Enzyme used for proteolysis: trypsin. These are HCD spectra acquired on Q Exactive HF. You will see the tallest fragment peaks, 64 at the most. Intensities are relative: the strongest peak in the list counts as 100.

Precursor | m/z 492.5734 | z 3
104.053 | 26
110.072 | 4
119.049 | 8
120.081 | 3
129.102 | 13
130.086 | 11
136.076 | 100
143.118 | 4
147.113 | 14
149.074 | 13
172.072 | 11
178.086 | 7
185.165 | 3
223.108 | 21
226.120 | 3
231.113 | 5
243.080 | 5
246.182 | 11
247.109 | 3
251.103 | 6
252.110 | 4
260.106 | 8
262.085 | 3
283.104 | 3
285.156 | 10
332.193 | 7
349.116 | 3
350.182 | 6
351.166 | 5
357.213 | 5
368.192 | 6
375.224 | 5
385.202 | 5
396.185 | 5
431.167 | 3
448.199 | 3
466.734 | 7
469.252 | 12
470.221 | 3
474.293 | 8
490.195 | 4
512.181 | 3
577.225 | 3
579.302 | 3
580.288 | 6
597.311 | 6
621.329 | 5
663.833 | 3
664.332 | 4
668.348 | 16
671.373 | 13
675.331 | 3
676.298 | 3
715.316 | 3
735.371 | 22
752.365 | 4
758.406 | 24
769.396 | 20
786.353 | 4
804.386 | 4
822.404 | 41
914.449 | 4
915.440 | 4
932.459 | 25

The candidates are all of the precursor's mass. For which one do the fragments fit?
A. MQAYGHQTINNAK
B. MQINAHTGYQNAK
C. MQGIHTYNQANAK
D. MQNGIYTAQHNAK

Answer: D

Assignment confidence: firm, 99%
What each peak is:
136.076	immonium Y
104.053	immonium M
932.459	y8
769.396	y7
668.348	y6
147.113	y1
129.102	y1-H2O
469.252	y4
172.072	internal NG
130.086	y1-NH3
285.156	internal NGI
260.106	b2
466.734	y8²⁺
332.193	y3
580.288	y5-NH3
368.192	y10³⁺
597.311	y5
243.080	b2-NH3
385.202	y7²⁺
110.072	immonium H
752.365	y7-NH3
664.332	y12-H2O²⁺ M+1
915.440	y8-NH3
914.449	y8-H2O
252.110	internal HN
431.167	b4
663.833	y12-H2O²⁺
Probable co-eluting peptide: YSNM[Oxidation]VEVK, charge 2, m/z 493.24; its peaks: y2 246.182, b2 251.103, y3 375.224, y4 474.293, b4 512.181, y5 621.329, y6 735.371, y7 822.404